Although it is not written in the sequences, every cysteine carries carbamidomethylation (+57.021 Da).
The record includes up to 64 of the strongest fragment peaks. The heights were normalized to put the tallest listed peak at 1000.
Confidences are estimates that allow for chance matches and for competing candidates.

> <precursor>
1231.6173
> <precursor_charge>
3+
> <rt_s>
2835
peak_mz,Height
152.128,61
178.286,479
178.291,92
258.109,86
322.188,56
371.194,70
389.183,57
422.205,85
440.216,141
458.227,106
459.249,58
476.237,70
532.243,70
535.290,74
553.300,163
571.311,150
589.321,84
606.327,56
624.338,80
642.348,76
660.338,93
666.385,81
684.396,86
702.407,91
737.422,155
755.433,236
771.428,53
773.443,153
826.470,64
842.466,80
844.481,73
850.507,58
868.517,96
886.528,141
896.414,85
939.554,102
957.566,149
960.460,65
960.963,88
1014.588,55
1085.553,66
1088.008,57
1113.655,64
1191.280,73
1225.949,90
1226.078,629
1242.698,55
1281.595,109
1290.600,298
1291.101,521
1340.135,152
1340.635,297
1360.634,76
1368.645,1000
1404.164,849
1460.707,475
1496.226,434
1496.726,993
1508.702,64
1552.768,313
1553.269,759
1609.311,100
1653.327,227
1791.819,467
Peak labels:
258.11 → b(3)-H2O
322.19 → y(2)
371.19 → b(4)-H2O
389.18 → internal-PYQ
458.23 → b(5)-H2O
459.25 → y(3)
476.24 → b(5)
532.24 → internal-PYQE[Methyl]
571.31 → b(6)-H2O
589.32 → b(6)
660.34 → internal-PYQE[Methyl]K
684.40 → b(7)-H2O
702.41 → b(7)
755.43 → b(8)-H2O
771.43 → y(6)
773.44 → b(8)
842.47 → y(7)
868.52 → b(9)-H2O
886.53 → b(9)
896.41 → y(15)(2+)
939.55 → b(10)-H2O
957.57 → b(10)
960.46 → y(16)(2+)
960.96 → y(16)(2+) M+1
1014.59 → b(11)
1085.55 → y(9)
1113.66 → b(12)
1225.95 → parent-NH3(3+)
1226.08 → y(20)(2+)
1242.70 → b(13)
1281.60 → y(21)-H2O(2+)
1290.60 → y(21)(2+)
1291.10 → y(21)(2+) M+1
1340.14 → y(22)(2+)
1340.64 → y(22)(2+) M+1
1368.65 → y(23)(2+)
1404.16 → y(24)(2+)
1460.71 → y(25)(2+)
1496.23 → y(26)(2+)
1496.73 → y(26)(2+) M+1
1508.70 → y(12)
1552.77 → y(27)(2+)
1553.27 → y(27)(2+) M+1
1609.31 → y(28)(2+)
1791.82 → y(15)
Best match: TSSLSILAIAGVEPYQE[Methyl]KPGEEYMNEAQLAHFR [highly likely, 85%]
Elemental formula: C164H254N42O53S | Share of listed intensity explained: 82% | Cleavages seen: 17 of 32 | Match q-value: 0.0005 | Protein: RNA polymerase-binding transcription factor DksA (dksA, P0ABS3) | Protein positions: 9-41 | Taxon: Escherichia coli | Precursor neutral mass: 3691.830 Da

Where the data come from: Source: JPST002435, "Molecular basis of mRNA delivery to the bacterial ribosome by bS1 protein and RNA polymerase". This one is from Escherichia coli. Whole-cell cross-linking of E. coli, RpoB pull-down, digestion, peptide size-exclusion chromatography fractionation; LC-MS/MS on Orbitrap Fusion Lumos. The sample: fraction: peptide SEC fraction 6. Proteins were proteolysed with trypsin. Acquired on Orbitrap Fusion Lumos with HCD.